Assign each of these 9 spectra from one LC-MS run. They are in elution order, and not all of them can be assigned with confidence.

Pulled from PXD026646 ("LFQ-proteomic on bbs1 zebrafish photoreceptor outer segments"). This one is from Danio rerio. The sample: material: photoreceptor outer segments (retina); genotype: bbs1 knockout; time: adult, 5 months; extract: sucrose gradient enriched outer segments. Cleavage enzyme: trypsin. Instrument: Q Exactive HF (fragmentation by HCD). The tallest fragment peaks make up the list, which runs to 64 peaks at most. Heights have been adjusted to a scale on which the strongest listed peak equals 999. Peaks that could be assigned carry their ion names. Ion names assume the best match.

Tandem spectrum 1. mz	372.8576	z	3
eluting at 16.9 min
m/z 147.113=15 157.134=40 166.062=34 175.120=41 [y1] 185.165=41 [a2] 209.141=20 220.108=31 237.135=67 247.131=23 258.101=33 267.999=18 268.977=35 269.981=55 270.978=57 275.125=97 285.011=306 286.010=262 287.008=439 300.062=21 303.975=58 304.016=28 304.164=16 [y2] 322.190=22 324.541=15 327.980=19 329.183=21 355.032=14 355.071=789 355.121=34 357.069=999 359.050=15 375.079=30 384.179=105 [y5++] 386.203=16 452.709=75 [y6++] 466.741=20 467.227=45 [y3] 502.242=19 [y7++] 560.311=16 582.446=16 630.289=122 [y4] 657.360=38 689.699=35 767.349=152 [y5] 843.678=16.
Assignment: IVHHYYER
Match probability: 0.90
Other contenders: none
Intensity explained: 14%; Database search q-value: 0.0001; Protein's organism: Danio rerio; Order not fixed by the main ion series: none

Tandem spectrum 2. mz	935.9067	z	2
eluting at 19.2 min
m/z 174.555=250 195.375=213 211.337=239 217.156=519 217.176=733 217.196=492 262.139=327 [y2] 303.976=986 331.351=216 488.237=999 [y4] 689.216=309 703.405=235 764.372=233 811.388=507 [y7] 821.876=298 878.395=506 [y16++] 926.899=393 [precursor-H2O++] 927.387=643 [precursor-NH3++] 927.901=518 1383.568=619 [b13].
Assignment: DNGTSGEENRPPEPEDK
Match probability: 0.90
Other contenders: none
Intensity explained: 43%; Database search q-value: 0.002; Protein's organism: Danio rerio; Order not fixed by the main ion series: N2-R10, P11-E13, P14-E15, D16-K17

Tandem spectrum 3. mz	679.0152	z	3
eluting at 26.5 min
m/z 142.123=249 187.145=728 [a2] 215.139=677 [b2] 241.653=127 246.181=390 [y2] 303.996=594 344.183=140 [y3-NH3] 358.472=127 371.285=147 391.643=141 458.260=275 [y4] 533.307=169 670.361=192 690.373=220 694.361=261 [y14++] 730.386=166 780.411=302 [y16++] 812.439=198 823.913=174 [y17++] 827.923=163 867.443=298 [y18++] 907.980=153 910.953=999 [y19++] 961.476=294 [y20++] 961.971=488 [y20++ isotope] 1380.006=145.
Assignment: ITSSSTASTARPSSTAAPDVK
Match probability: 0.90
Other contenders: none
Intensity explained: 64%; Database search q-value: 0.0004; Protein's organism: Danio rerio; Order not fixed by the main ion series: T6-A7, S8-A17, P18-D19, V20-K21

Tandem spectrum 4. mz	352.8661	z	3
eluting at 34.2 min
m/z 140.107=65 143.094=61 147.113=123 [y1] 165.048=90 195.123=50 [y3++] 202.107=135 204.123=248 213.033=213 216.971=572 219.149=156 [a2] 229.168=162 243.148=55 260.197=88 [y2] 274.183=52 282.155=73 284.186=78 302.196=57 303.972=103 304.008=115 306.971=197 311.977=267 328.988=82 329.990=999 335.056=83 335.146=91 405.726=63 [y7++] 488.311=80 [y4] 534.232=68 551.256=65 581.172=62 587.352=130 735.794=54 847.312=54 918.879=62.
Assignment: FVANHVELK
Match probability: 0.90
Other contenders: none
Intensity explained: 12%; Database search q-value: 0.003; Protein's organism: Danio rerio; Order not fixed by the main ion series: F1-V2, A3-H5

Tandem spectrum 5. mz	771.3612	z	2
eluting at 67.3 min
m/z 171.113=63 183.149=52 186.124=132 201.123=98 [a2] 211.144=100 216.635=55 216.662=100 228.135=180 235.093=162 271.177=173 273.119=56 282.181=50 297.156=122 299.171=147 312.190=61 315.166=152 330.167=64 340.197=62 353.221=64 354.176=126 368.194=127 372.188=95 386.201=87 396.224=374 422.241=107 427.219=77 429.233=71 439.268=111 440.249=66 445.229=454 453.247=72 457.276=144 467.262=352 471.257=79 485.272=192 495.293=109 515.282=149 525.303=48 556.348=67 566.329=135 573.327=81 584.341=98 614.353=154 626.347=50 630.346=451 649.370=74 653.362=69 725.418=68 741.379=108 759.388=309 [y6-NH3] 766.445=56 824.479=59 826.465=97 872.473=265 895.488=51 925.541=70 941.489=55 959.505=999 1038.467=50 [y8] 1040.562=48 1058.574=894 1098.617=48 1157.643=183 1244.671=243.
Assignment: DIFQDM[Oxidation]VMYHVK
Match probability: 0.40
Other contenders: DIFQDMVM[Oxidation]YHVK (confidence 0.20); something else (confidence 0.40)
The doubt is over which residue is modified.
Probable co-eluting peptide: LGGASVVSLEGKPLTD (2+, m/z 771.92): b2 171.11, b3 228.14, y2 235.09, b4 299.17, b5 386.20, y4 445.23, b6 485.27, y5 573.33, b7 584.34, y6 630.35, y8 872.47, y9 959.51, y10 1058.57, b12 1098.62, y11 1157.64, y12 1244.67

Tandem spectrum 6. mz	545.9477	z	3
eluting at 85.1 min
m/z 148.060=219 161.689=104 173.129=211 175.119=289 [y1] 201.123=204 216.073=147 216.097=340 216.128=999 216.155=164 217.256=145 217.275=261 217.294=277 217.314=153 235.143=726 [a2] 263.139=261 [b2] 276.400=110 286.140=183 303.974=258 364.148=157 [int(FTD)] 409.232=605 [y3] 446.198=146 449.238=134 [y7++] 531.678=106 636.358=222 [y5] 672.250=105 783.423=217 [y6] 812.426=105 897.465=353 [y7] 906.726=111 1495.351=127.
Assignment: YVFTDINFNIPHR
Match probability: 0.99
Other contenders: none
Intensity explained: 40%; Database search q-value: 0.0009; Protein's organism: Danio rerio; Order not fixed by the main ion series: Y1-V2, F3-I6, N9-I10, P11-H12

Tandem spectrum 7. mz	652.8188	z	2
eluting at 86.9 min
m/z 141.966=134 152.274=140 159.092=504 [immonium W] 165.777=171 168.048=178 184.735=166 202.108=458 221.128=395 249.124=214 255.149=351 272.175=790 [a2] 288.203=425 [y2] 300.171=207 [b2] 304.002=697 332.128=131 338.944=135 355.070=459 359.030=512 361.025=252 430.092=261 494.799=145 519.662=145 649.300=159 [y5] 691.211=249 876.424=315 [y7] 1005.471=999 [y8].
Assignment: WIELNMDDIR
Match probability: 0.90
Other contenders: none
Intensity explained: 40%; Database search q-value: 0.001; Protein's organism: Danio rerio; Order not fixed by the main ion series: W1-I2, L4-N5, M6-D8, I9-R10

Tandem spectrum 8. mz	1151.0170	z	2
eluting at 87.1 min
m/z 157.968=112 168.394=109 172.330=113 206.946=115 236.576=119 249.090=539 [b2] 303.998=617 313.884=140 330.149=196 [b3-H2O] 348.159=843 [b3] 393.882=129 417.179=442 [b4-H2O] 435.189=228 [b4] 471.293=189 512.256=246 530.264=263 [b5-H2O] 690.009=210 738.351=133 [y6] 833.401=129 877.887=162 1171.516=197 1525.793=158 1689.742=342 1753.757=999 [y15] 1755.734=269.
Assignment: M[Oxidation]TVSIPEELDGLM[Oxidation]DEAAYER
Match probability: 0.90
Other contenders: none
Intensity explained: 52%; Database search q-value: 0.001; Protein's organism: Danio rerio; Order not fixed by the main ion series: M1-T2, P6-D14, E15-R20

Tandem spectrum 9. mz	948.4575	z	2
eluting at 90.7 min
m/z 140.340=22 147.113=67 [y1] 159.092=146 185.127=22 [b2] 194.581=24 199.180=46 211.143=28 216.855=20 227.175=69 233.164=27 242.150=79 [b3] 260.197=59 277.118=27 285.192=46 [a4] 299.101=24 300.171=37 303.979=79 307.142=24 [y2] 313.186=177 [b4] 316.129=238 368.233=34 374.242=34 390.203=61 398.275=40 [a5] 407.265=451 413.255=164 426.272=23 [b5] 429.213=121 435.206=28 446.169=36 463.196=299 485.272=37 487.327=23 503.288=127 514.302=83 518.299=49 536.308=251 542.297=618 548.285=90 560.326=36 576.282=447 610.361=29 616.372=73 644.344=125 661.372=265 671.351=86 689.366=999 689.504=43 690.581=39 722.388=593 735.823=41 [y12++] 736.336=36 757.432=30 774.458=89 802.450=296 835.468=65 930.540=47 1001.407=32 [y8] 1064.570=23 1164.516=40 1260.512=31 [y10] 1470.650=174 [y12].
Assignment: AIGAIPLMQGEYMVDC[Carbamidomethyl]K
Match probability: 0.90
Other contenders: none
Intensity explained: 10%; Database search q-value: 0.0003; Protein's organism: Danio rerio; Order not fixed by the main ion series: A1-I2, P6-L7, M8-Q9, G10-D15